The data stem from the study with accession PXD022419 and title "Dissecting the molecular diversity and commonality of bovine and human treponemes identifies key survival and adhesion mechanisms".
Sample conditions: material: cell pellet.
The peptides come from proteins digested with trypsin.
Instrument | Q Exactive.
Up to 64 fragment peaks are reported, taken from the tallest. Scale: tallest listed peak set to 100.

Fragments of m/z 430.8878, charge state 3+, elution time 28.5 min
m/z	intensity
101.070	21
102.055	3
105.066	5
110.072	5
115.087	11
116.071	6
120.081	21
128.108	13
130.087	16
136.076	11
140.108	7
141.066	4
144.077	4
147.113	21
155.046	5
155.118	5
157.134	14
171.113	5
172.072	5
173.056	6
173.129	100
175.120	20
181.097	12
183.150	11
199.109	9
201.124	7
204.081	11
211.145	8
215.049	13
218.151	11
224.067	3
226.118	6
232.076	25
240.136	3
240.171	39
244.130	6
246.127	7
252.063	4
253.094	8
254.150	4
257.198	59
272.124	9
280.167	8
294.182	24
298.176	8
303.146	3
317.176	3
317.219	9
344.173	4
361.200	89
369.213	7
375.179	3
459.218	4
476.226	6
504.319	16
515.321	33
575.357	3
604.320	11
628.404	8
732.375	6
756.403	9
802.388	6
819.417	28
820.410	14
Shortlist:
* TVDGVSQKDWR (confidence 99%)
Modifications: none | Calculated mass: 1289.6364 Da | Mass error: +4.0 ppm | Intensity explained: 37% | Cleavages seen: 7 of 10 | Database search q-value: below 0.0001 | Observed mass: 1289.642 Da | Order taken from the database: T1-V2, D3-V5
Peak identities: a2 at 173.129 | y2 at 361.200 | y6 at 819.417 | imm(Q) at 101.070 | y1 at 175.120 | y4 at 604.320 | internal-VDG at 272.124 | b2 at 201.124 | internal-GVS-H2O at 226.118 | y6-NH3 at 802.388 | y5 at 732.375 | y3 at 476.226 | internal-GVS at 244.130 | internal-SQKD at 459.218 | y2-NH3 at 344.173